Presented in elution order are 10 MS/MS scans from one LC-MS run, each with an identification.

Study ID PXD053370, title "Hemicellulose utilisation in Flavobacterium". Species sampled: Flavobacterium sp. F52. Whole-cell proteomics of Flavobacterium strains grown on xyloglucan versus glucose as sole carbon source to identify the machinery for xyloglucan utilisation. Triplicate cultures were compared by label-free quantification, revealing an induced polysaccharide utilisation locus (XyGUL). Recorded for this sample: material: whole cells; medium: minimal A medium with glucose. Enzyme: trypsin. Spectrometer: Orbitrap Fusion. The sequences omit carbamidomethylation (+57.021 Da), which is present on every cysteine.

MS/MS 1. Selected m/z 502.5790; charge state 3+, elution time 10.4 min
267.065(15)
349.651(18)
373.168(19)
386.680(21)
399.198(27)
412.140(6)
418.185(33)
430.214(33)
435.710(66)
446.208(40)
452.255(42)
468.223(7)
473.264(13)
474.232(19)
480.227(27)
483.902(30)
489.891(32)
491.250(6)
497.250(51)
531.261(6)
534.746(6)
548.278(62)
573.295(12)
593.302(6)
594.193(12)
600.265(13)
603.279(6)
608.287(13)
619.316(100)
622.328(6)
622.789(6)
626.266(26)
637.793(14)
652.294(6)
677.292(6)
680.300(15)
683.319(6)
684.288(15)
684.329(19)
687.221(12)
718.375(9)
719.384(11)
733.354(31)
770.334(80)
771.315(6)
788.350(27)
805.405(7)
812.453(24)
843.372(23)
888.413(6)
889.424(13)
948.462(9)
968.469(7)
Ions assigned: y4 = 491.25, y5 = 548.28, y7 = 718.38, y8 = 805.41, b5 = 600.27, b7 = 788.35, b12 2+ = 622.79, y9-NH3 = 889.42, b6-NH3 = 684.29, b7-H2O = 770.33, b7-NH3 = 771.32
Putative peptide: RAEENTSVAGQTSR (confidence 99%)

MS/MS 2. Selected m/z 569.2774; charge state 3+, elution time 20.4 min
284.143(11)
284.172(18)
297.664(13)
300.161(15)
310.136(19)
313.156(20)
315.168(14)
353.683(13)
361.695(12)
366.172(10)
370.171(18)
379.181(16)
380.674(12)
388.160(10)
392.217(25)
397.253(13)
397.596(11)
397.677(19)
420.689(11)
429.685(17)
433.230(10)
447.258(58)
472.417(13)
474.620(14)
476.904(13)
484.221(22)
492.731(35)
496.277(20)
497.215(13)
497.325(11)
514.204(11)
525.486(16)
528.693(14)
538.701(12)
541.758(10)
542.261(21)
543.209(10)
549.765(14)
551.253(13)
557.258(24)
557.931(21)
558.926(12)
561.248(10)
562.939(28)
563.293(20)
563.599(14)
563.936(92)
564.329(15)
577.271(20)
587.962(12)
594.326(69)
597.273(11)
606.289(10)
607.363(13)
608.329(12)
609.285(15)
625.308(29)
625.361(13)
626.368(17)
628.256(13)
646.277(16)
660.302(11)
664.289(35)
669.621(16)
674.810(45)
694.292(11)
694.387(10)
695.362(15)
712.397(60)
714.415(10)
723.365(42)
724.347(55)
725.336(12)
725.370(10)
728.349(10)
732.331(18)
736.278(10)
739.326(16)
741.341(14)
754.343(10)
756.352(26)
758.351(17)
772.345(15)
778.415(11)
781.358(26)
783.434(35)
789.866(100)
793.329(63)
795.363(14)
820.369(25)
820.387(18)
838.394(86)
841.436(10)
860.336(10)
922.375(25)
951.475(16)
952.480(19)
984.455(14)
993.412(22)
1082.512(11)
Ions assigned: y4 = 447.26, y5 = 594.33, y5 2+ = 297.66, y6 = 723.37, b4 = 496.28, b5 = 625.31, b5 2+ = 313.16, b6 = 756.35, y7-NH3 = 820.39, y10-NH3 2+ = 597.27, b6-NH3 = 739.33, b6-NH3 2+ = 370.17, prec-NH3 3+ = 563.60
Putative peptide: KMVHEMINEFGKDK (confidence 90%)

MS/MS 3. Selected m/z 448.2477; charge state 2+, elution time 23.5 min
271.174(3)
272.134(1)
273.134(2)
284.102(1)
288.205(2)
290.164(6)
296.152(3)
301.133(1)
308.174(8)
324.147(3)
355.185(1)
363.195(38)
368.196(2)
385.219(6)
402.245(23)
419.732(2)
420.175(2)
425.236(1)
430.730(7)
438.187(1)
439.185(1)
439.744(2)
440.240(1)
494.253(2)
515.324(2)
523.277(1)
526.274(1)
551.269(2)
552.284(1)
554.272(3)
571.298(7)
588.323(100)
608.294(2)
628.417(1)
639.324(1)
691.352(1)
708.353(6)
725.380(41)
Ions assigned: y2 = 288.21, y3 = 402.25, y4 = 588.32, y5 = 725.38, y5 2+ = 363.20, y6 2+ = 419.73, b3 = 308.17, b4 = 494.25, b5 = 608.29, y2-NH3 = 271.17, y3-NH3 = 385.22, y4-NH3 = 571.30, y5-NH3 = 708.35, b3-H2O = 290.16, int HW-CO = 296.15, int HW = 324.15, int HWN = 438.19, int IHWN = 551.27
Putative peptide: GIHWNIR (confidence 90%); or GLHWNIR (confidence 5%)

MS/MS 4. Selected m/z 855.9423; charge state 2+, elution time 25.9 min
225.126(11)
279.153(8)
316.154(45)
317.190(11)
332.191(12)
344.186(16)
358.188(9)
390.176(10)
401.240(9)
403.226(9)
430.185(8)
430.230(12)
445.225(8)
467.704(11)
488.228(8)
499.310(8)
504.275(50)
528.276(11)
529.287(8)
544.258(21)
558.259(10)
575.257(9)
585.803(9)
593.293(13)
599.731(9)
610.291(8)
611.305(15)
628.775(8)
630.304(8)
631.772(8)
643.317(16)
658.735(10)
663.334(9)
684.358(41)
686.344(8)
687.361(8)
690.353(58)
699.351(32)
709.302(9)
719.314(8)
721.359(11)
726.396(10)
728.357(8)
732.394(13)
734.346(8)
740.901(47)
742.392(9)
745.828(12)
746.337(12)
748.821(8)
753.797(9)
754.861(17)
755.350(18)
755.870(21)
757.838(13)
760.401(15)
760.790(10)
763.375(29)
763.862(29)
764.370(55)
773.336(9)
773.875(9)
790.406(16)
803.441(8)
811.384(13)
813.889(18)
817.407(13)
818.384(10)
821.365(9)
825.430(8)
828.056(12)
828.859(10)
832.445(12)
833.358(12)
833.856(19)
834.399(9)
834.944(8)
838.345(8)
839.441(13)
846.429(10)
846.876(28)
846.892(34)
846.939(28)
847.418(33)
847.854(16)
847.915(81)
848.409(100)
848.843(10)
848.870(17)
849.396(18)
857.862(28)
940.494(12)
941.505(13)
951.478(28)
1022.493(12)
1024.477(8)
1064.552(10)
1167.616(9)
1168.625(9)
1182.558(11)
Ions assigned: y5 = 593.29, y8 = 951.48, y9 = 1064.55, y12 2+ = 684.36, y13 2+ = 740.90, b3 = 344.19, b4 = 445.23, b7 = 760.40, y13-NH3 2+ = 732.39, b5-H2O = 528.28, b7-H2O = 742.39, b14-H2O 2+ = 773.88, prec-H2O 2+ = 846.94, prec-NH3 2+ = 847.42
Putative peptide: TELTTTLTEKESVMK (confidence 90%)

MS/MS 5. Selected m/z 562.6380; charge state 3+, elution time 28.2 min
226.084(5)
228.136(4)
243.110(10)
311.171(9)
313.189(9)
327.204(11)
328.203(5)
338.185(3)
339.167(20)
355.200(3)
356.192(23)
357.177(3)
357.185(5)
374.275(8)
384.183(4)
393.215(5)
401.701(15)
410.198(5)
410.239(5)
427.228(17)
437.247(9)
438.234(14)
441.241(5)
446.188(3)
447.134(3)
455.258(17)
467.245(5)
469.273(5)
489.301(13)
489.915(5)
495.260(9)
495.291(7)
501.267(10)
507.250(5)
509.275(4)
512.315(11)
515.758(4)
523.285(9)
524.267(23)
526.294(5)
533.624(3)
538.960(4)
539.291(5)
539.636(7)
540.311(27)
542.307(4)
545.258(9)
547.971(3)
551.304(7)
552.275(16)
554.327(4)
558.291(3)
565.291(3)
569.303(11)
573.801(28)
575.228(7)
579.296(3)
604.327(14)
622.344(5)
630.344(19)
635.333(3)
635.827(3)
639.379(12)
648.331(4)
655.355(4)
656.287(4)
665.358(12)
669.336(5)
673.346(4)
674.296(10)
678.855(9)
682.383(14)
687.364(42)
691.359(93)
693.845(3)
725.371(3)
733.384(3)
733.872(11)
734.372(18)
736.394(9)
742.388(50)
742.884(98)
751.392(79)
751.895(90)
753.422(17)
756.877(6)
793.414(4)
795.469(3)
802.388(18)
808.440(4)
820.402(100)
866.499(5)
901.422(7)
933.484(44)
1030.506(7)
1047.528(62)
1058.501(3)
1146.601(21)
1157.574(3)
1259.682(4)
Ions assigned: y3 = 374.28, y4 = 489.30, y5 = 604.33, y6 = 691.36, y7 = 820.40, y8 = 933.48, y8 2+ = 467.25, y9 = 1047.53, y9 2+ = 524.27, y10 = 1146.60, y10 2+ = 573.80, y11 = 1259.68, y11 2+ = 630.34, y12 2+ = 687.36, y13 2+ = 751.39, y13 3+ = 501.27, y14 3+ = 538.96, b3 = 313.19, b4 = 427.23, b5 = 540.31, b6 = 639.38, b7 = 753.42, b8 = 866.50, y6-H2O = 673.35, y7-H2O = 802.39, y7-H2O 2+ = 401.70, y9-NH3 = 1030.51, y9-NH3 2+ = 515.76, y10-NH3 2+ = 565.29, y12-NH3 2+ = 678.86, y13-H2O 2+ = 742.39, y13-NH3 2+ = 742.88, b4-NH3 = 410.20, b5-NH3 = 523.29, b7-NH3 = 736.39, a5 = 512.32, int QN = 243.11, int NLV = 327.20, int NIE-H2O = 339.17, int IQN = 356.19, int NIE = 357.18, int NLVN = 441.24, int SDDK = 446.19, int ESDD = 447.13, int QNLV = 455.26, int IQNL = 469.27, y14 3+ 13C = 539.29, y13 2+ 13C = 751.90
Putative peptide: AIQNLVNIESDDKVK (confidence 99%)

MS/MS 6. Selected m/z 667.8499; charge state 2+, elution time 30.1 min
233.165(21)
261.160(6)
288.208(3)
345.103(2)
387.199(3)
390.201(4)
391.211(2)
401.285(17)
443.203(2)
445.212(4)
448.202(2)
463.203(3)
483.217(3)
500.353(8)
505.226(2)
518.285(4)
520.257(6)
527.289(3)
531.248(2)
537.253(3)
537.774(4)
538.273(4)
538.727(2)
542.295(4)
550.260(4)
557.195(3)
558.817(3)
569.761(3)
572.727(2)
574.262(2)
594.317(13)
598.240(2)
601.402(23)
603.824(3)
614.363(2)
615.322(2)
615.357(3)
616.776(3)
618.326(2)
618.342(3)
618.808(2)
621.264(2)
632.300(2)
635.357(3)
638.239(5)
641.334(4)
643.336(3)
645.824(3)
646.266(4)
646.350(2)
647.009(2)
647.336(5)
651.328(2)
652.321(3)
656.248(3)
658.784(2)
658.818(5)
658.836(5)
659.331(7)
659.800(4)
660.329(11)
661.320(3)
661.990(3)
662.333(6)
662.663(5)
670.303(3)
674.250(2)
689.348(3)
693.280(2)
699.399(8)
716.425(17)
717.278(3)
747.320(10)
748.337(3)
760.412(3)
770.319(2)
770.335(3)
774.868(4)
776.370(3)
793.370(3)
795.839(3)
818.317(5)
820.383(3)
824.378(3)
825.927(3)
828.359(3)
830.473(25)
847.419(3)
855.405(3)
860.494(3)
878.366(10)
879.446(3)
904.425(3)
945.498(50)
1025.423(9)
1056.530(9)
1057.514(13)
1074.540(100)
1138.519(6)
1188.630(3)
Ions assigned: y3 = 401.29, y4 = 500.35, y5 = 601.40, y6 = 716.43, y7 = 830.47, y8 = 945.50, y9 = 1074.54, y9 2+ = 537.77, y10 2+ = 594.32, b2 = 261.16, b3 = 390.20, b4 = 505.23, y6-NH3 = 699.40, y9-H2O = 1056.53, y9-NH3 = 1057.51, b6-NH3 = 717.28, b7-NH3 = 818.32, a2 = 233.17, prec-H2O 2+ = 658.84, prec-NH3 2+ = 659.33, int DND = 345.10, y9 2+ 13C = 538.27
Putative peptide: FIEDNDTVIIR (confidence 99%)

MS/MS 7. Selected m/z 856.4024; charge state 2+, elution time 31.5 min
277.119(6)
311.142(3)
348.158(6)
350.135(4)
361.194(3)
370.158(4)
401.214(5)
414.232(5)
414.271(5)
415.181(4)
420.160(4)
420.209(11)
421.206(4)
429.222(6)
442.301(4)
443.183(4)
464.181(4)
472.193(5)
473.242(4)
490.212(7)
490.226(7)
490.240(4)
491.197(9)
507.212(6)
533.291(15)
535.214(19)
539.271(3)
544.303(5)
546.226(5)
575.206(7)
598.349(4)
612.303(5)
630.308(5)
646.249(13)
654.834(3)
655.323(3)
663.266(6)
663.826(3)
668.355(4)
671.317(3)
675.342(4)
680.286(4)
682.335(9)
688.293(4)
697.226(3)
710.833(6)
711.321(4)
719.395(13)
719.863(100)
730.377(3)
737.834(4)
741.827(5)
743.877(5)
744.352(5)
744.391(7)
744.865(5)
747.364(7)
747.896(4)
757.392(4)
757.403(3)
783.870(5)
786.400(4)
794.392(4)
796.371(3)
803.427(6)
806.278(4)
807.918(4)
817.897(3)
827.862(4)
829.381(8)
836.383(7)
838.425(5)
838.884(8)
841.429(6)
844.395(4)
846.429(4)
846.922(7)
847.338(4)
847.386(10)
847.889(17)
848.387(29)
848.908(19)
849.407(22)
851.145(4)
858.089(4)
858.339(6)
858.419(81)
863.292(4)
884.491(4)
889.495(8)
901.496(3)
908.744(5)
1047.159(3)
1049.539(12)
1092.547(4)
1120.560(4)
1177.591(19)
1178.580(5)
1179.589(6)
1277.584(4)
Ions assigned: y4 = 420.21, y5 = 533.29, y7 = 719.40, y9 = 889.50, y10 = 1049.54, y11 = 1120.56, y12 = 1177.59, b3 = 350.14, b4 = 464.18, b5 = 535.21, b7 = 663.27, y15-NH3 2+ = 737.83, b6-NH3 = 575.21, b7-NH3 = 646.25, b8-NH3 = 806.28, b9-NH3 = 863.29, prec-H2O 2+ = 847.39, prec-NH3 2+ = 847.89, prec-NH3 2+ 13C = 848.39
Putative peptide: GYENAGACGISVLTDGK (confidence 99%)

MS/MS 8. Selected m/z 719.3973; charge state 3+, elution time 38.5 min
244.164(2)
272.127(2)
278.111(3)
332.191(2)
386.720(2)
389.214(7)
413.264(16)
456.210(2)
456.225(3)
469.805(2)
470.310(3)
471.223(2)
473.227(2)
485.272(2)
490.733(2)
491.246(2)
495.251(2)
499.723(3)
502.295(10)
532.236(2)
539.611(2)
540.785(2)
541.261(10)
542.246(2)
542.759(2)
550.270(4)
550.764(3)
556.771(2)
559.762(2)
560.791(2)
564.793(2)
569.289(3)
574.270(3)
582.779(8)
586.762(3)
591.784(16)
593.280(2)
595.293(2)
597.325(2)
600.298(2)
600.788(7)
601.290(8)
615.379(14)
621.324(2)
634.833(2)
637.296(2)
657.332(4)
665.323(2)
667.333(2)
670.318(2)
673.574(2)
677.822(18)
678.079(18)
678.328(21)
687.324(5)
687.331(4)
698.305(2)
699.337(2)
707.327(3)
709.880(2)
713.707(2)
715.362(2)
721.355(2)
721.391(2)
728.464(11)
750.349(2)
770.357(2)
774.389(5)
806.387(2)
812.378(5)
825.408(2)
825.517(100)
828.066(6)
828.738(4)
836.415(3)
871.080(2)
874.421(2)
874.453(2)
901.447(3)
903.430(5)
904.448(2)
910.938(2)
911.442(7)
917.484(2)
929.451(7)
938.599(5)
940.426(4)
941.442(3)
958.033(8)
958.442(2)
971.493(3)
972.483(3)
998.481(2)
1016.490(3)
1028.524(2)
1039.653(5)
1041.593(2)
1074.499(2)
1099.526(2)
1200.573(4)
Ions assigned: y3 = 332.19, y4 = 389.21, y5 = 502.30, y6 = 615.38, y7 = 728.46, y8 = 825.52, y8 2+ = 413.26, y9 = 938.60, y9 2+ = 469.81, y10 = 1039.65, b6 = 600.30, b9 = 929.45, b10 = 1016.49, y5-NH3 = 485.27, b8-H2O = 812.38, b9-H2O = 911.44, b9-H2O 2+ = 456.23, b10-H2O = 998.48, b11-H2O = 1099.53, b11-H2O 2+ = 550.27, b11-NH3 2+ = 550.76, b12-H2O = 1200.57, b12-H2O 2+ = 600.79, b12-NH3 2+ = 601.29, b13-H2O 2+ = 657.33
Putative peptide: EIDGGKETVSTTLPLIIGGQK (confidence 99%)

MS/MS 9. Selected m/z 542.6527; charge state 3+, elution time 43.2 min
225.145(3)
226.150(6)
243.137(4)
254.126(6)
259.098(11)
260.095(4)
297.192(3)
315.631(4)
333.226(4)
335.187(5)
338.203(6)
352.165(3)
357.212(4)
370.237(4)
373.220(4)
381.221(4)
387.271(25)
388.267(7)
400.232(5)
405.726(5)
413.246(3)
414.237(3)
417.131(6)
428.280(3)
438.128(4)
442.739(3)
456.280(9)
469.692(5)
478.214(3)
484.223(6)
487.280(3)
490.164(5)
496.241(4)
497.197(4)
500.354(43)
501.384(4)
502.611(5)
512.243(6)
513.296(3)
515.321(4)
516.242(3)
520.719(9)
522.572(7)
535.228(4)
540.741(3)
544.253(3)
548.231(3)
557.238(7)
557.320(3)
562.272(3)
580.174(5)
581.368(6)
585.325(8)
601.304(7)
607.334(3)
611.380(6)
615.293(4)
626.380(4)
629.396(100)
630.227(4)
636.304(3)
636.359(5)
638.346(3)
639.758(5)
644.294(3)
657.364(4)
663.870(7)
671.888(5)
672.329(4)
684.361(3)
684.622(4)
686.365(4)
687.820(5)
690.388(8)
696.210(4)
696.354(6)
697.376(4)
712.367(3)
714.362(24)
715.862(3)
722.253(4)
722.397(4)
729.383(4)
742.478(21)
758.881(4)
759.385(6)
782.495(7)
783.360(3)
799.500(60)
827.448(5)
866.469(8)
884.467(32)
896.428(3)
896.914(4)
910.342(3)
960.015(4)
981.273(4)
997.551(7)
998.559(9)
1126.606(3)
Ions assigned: y3 = 387.27, y4 = 500.35, y5 = 629.40, y6 = 742.48, y7 = 799.50, b3 = 357.21, b4 = 456.28, b5 = 585.33, b6 = 714.36, b7 = 827.45, b8 = 884.47, b8 2+ = 442.74, b9 = 997.55, b10 = 1126.61, y5-H2O = 611.38, b6-H2O = 696.35, b8-H2O = 866.47, a6 = 686.37, b9 13C = 998.56
Putative peptide: DKLVEELGLELIVR (confidence 99%)

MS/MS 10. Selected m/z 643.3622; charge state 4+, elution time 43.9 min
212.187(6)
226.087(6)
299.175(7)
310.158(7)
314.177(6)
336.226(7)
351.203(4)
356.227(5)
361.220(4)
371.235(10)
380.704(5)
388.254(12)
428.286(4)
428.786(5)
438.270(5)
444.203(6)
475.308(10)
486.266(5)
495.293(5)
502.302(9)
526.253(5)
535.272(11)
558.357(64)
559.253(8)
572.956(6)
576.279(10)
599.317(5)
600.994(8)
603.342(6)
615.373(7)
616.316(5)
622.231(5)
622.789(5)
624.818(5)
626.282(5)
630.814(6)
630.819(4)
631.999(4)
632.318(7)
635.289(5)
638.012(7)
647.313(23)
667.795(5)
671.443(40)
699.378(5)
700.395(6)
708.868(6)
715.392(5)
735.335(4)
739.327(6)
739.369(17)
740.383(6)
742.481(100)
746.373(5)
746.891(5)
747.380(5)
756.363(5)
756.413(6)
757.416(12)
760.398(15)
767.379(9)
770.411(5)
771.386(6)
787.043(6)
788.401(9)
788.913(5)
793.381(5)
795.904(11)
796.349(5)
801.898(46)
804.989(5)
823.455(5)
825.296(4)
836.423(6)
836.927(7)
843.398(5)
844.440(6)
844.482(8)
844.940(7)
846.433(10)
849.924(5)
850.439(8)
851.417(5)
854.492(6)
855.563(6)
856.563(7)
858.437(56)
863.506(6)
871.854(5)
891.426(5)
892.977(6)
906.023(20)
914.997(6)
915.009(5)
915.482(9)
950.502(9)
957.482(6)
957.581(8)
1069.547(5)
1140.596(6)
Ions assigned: y3 = 388.25, y5 = 558.36, y6 = 671.44, y6 2+ = 336.23, y7 = 742.48, y8 = 855.56, y8 2+ = 428.29, y14 2+ = 804.99, y16 2+ = 906.02, b5 = 576.28, b6 = 647.31, b7 = 760.40, b7 2+ = 380.70, b14 2+ = 801.90, b15 2+ = 858.44, b17 2+ = 950.50, y3-NH3 = 371.24, b5-NH3 = 559.25, b14-NH3 2+ = 793.38, b15-NH3 2+ = 849.92
Putative peptide: ADKNFALSDQIRDQLIALGIQLK (confidence 90%)